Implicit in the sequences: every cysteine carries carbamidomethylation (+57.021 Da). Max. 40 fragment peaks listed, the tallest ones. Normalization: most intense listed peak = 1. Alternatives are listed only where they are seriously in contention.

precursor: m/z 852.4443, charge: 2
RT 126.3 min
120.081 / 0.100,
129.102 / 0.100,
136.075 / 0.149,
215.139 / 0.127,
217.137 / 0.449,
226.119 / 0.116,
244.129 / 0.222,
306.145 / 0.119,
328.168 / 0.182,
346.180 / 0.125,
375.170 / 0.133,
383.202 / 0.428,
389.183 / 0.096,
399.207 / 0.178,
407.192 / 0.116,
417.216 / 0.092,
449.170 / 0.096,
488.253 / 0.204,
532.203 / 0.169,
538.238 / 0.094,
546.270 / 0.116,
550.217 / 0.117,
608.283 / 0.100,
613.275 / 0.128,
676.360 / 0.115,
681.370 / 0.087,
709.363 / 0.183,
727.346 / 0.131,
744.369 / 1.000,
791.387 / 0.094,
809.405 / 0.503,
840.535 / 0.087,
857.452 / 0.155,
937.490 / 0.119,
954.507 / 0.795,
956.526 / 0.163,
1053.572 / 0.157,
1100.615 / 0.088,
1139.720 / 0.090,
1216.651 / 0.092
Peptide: MITAAYVPLPTYHNL (prob. 0.99)
Modified residues: none; Elemental formula: C80H122N18O21S; Precursor mass error: -0.7 ppm; Backbone bonds with an ion: 9 of 14; Protein: RNA-binding protein 39 (RBM39, Q14498); Location: 500-514; Species: Homo sapiens; Cleavage: one end was not made by the enzyme
Peak assignments:
383.202,y3
546.270,y4
744.369,y6
857.452,y7
954.507,y8
1053.572,y9
1216.651,y10
346.180,b3
417.216,b4
488.253,b5
727.346,y6-NH3
937.490,y8-NH3
328.168,b3-H2O
399.207,b4-H2O
217.137,a2
215.139,internal IT
226.119,internal TAA-H2O
244.129,internal TAA
306.145,internal AAY
407.192,internal TAAY
613.275,internal PTYHN
709.363,internal PLPTYH
136.075,immonium Y

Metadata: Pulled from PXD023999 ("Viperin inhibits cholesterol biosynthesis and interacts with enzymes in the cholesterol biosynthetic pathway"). The sample derives from Homo sapiens. The study asks how the antiviral protein viperin affects cholesterol biosynthesis and which proteins it binds. FLAG-tagged viperin or empty vector was expressed in HEK293T cells, and anti-FLAG immunoprecipitates were analysed by label-free proteomics in triplicate to define the viperin interactome. Protease used: trypsin. Note that the data were acquired on Orbitrap Fusion with HCD fragmentation.